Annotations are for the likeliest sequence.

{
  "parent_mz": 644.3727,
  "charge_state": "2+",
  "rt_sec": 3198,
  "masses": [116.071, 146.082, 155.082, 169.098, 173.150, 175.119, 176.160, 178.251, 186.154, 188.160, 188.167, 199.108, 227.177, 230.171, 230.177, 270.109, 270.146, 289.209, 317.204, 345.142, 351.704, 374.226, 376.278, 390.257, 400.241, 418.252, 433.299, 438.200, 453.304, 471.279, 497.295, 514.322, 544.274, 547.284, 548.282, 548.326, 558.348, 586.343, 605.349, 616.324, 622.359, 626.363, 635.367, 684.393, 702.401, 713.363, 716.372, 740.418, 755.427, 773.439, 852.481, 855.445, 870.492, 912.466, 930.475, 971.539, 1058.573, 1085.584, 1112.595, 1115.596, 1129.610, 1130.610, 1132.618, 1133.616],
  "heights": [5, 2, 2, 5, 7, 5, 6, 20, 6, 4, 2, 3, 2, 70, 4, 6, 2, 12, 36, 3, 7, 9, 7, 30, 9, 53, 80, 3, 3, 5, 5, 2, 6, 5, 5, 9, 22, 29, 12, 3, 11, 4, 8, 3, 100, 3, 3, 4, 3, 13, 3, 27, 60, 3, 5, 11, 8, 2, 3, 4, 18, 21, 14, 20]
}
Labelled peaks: 376.278: y1 +K(tmt) | 433.299: y2 +G | 548.326: y3 +D | 605.349: y4 +G | 702.401: y5 +P | 351.704: y5^2+ | 773.439: y6 +A | 870.492: y7 +P | 971.539: y8 +T | 317.204: b1 +(tmt)-S | 418.252: b2 +T | 586.343: b4 +PA | 740.418: b6 +PG | 855.445: b7 +D | 912.466: b8 +G | 684.393: y5-18 | 755.427: y6-18 | 852.481: y7-18 | 400.241: b2-18 | 497.295: b3-18 | 289.209: a1 | 390.257: a2 | 558.348: a4 | 635.367: precursor-18^2+ | 155.082: int. PG | 169.098: int. PA | 199.108: int. TP | 270.109: int. PGD | 270.146: int. TPA | 438.200: int. PAPGD | 230.171: tag ion
Sequences that fit:
1. (tmt)-STPAPGDGK(tmt) (confidence 99%)
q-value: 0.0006
Species: Desulfitobacterium hafniense
Observed mass: 1286.731 Da
Residues whose order the peaks leave open: none

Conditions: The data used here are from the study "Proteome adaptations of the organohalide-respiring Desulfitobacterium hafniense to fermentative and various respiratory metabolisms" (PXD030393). This one is from Desulfitobacterium hafniense DCB-2. Sample conditions: strain: DCB-2; material: cells; extract: OFF-Gel peptide fraction; fraction: 06. The protease here was trypsin. Note that the data were acquired on Orbitrap Fusion Lumos with HCD fragmentation.